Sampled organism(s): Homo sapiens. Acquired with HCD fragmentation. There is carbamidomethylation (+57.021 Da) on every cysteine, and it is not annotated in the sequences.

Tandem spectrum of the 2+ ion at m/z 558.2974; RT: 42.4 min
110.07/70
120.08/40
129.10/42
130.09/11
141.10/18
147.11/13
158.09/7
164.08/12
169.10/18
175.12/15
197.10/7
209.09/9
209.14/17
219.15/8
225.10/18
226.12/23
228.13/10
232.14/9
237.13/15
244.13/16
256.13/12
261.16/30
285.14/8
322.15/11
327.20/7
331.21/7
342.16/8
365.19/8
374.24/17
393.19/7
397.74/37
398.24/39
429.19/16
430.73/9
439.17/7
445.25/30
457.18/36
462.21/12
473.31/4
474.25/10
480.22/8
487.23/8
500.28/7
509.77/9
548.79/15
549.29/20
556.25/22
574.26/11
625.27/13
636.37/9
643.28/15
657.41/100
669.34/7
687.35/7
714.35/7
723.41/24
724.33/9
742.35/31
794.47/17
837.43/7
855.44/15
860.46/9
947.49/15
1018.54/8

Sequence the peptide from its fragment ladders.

A precursor at m/z 558.2974 with charge 2+ means a neutral mass of 1114.580 Da.

We read the y series from the C-terminus, starting from water plus a proton (19.018):
y1 147.11: +128.09 = K
y2 261.16: +114.05 = N
y3 374.24: +113.08 = L/I
y4 473.31: +99.07 = V
y5 636.37: +163.06 = Y
y6 723.41: +87.04 = S
y7 860.46: +137.05 = H
y8 947.49: +87.03 = S
y9 1018.54: +71.05 = A
Interval from the last y ion to the full peptide (MH+): 97.05 = P

Start at 1.007 (a proton) and follow the b series from the N-terminus:
b2 169.10: +168.09 = a gap consistent with A + P
b3 256.13: +87.03 = S
b4 393.19: +137.06 = H
b5 480.22: +87.03 = S
b6 643.28: +163.06 = Y
b7 742.35: +99.07 = V
b8 855.44: +113.09 = L/I
Whole peptide (MH+, less water) minus the last b ion: 242.14 = a gap consistent with E + L/I, or K + N

The peptide matched here is PASHSYVLNK; its mass is calculated as 1114.577 Da. The masses do not tell L from I, so that choice is not read from the ladders.

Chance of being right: 99%
What each peak is: 110.07 -> imm. H, 129.10 -> y1-H2O+, 130.09 -> y1-NH3+, 141.10 -> a2+, 147.11 -> y1+, 169.10 -> b2+, 197.10 -> int(SH-CO), 225.10 -> int(SH), 228.13 -> a3+, 244.13 -> y2-NH3+, 256.13 -> b3+, 261.16 -> y2+, 322.15 -> b6++, 327.20 -> int(VLN), 365.19 -> a4+, 374.24 -> y3+, 393.19 -> b4+, 430.73 -> y7++, 462.21 -> b5-H2O+, 473.31 -> y4+, 474.25 -> y8++, 480.22 -> b5+, 487.23 -> int(HSYV), 509.77 -> y9++, 549.29 -> precursor-H2O++, 625.27 -> b6-H2O+, 636.37 -> y5+, 643.28 -> b6+, 714.35 -> a7+, 723.41 -> y6+, 724.33 -> b7-H2O+, 742.35 -> b7+, 837.43 -> b8-H2O+, 855.44 -> b8+, 860.46 -> y7+, 947.49 -> y8+, 1018.54 -> y9+